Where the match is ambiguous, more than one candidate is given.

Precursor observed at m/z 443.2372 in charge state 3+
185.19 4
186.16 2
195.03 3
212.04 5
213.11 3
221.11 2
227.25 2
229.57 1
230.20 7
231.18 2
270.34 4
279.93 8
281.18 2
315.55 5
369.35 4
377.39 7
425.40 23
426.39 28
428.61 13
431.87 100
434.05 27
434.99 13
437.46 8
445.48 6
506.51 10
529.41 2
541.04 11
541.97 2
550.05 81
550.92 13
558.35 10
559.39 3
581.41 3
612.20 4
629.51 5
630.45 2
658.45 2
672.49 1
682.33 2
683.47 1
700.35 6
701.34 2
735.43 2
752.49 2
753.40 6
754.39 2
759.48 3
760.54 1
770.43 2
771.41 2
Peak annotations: 445.48 y4 | 558.35 y5 | 279.93 y5++ | 629.51 y6 | 315.55 y6++ | 428.61 y8++ | 506.51 y9++ | 550.05 y10++ | 230.20 b2 | 770.43 b7 | 541.04 y10-H2O++ | 559.39 y5 isotope | 630.45 y6 isotope
Candidates:
- DNSRPEAIANLK: 99%
Modified residues: none; Precursor mass error: +0.4 ppm; Cleavages seen: 6 of 11; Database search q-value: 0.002; Protein: Trigger factor (tig, Q55511)

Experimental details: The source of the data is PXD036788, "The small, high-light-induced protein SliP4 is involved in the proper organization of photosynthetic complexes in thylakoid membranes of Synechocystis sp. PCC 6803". Source organism: Synechocystis sp. PCC 6803. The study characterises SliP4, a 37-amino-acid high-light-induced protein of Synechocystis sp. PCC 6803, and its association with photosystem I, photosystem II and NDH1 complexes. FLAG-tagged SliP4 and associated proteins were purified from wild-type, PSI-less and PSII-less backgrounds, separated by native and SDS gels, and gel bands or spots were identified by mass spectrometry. enzyme=trypsin. Note that the instrument was LTQ Orbitrap Velos. Fragments were measured at unit resolution, so match them within 0.5 m/z.